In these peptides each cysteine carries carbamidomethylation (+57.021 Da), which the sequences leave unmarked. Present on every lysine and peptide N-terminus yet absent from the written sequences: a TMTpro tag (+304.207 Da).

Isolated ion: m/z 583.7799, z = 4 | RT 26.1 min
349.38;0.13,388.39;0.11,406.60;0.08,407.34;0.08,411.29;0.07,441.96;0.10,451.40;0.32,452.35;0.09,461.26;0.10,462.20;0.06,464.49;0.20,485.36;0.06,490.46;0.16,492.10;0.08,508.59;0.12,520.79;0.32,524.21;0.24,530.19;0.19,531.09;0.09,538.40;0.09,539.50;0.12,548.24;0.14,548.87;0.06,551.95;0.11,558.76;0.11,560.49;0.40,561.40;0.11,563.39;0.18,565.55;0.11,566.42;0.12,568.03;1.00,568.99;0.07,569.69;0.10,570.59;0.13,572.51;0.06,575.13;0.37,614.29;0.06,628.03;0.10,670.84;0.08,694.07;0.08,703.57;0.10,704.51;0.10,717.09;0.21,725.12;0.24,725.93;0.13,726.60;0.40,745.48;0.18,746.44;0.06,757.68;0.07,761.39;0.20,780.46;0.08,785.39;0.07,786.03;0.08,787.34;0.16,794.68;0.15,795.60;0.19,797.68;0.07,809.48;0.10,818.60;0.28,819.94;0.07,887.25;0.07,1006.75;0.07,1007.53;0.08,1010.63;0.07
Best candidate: GVVHDDM[+15.9949]ECSHYMK
Confidence: high
Monoisotopic mass: 2331.0943 Da; Share of listed intensity explained: 28%; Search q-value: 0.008; Precursor neutral mass: 2331.090 Da; Residues whose order the peaks leave open: G1-V2, M7-C9, Y12-M13
Assigned peaks:
* 349.38 = b4++
* 441.96 = y4++
* 451.40 = y1
* 452.35 = y1 isotope
* 461.26 = b2
* 464.49 = b6++
* 485.36 = y5++
* 560.49 = b3
* 561.40 = b3 isotope
* 703.57 = y8++
* 717.09 = b10-H2O++
* 745.48 = y3
* 746.44 = y3 isotope
* 785.39 = b11-H2O++
* 794.68 = b11++
* 818.60 = y10++
* 887.25 = y11++

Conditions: The sample comes from Homo sapiens. Proteome integral solubility alteration (PISA) thermal stability assays were used to find proteins whose thermostability changes with calcium, across human cell lysate, yeast lysate and mouse mitochondria. In these runs, HEK293T lysates treated with EGTA, calcium, magnesium or calcium plus magnesium were heated over a 42-62 °C gradient, and the soluble fractions were TMTpro-multiplexed and fractionated. Recorded for this sample: strain: HEK293T; material: cell lysate, soluble fraction after heating; treatment: thermal gradient 42-62 °C (PISA); fraction: 2. Digested with trypsin. For these measurements the instrument was Orbitrap Eclipse and fragmentation was done by CID. Fragment tolerance: 0.5 m/z.